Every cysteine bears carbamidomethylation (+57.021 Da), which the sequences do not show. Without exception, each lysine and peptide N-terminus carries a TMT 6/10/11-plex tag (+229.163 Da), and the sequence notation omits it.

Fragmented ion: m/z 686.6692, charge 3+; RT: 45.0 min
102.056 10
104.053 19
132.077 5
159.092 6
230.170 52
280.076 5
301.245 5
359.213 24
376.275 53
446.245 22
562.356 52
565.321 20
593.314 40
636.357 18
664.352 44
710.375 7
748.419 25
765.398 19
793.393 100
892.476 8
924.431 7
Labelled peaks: 376.28 is y1 +K, 562.36 is y2 +W, 748.42 is y4 +GE, 892.48 is y6 +GS, 359.21 is b1 +E, 446.25 is b2 +S, 593.31 is b3 +F, 664.35 is b4 +A, 793.39 is b5 +E, 924.43 is b6 +M, 565.32 is a3, 636.36 is a4, 765.40 is a5, 102.06 is imm. E, 104.05 is imm. M, 159.09 is imm. W, 230.17 is intact tag
Top hit: ESFAEMNQGSGEWK (99%)
Modified residues: only the fixed ones
Elemental formula: C84[13C]8H138N20[15N]2O29S
Theoretical neutral mass: 2056.9930 Da
Intensity explained: 96%
Bonds covered: 10 of 13
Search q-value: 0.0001
From protein: Cytochrome c oxidase subunit 4 (cox4i1, Q6TNV0)
Organism: Danio rerio
Residues whose order the peaks leave open: N7-Q8, G9-S10, G11-E12

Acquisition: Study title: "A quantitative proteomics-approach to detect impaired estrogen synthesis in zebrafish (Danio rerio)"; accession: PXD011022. Sampled organism(s): Danio rerio. Sample details: material: liver; time: 21 days exposure. Proteolytic enzyme: trypsin. Tandem mass spectra were obtained on Q Exactive.